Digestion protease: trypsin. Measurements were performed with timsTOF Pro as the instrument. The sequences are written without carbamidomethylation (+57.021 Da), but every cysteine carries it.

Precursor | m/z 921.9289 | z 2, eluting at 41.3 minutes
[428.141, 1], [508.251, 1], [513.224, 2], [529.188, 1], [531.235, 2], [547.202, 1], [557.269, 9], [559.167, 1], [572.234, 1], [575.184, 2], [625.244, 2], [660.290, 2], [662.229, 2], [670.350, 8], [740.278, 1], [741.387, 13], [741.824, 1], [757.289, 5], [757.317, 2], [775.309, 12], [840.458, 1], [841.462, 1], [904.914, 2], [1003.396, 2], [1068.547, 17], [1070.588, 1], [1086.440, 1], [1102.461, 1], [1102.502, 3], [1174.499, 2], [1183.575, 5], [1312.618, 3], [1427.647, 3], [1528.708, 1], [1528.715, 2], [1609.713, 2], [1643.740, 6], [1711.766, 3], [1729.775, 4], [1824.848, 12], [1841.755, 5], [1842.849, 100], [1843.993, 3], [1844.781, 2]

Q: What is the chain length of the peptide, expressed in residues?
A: 17 residues long.

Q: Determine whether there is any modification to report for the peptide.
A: Nope.

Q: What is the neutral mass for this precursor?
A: The value is 1841.843 Da, the product of (m/z − 1.00728) and 2.

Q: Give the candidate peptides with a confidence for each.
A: ISNTDEDPMVAIHADSK - 99%

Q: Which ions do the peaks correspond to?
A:
1842.849 → precursor
1068.547 → y10
741.387 → y7
775.309 → b7
557.269 → y5
670.350 → y6
1183.575 → y11
757.289 → b7-18
1729.775 → y16
1312.618 → y12
1427.647 → y13
1711.766 → y16-18
1003.396 → b9
660.290 → b6
1609.713 → b15
531.235 → b5
513.224 → b5-18
840.458 → y8
1102.461 → b10
1528.708 → y14

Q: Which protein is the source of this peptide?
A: Alpha-amylase (LOC110509128, A0A8C7T922, Oncorhynchus mykiss), residues 488 to 504; it is shared, with other genes numbering 3.

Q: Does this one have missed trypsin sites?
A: No, none.

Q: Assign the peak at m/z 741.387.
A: You are looking at y7 at m/z 741.387, which corresponds to the last 7 residues (AIHADSK), charge 1+.

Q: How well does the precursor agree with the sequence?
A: Expected m/z 921.9305; deviation -1.8 ppm.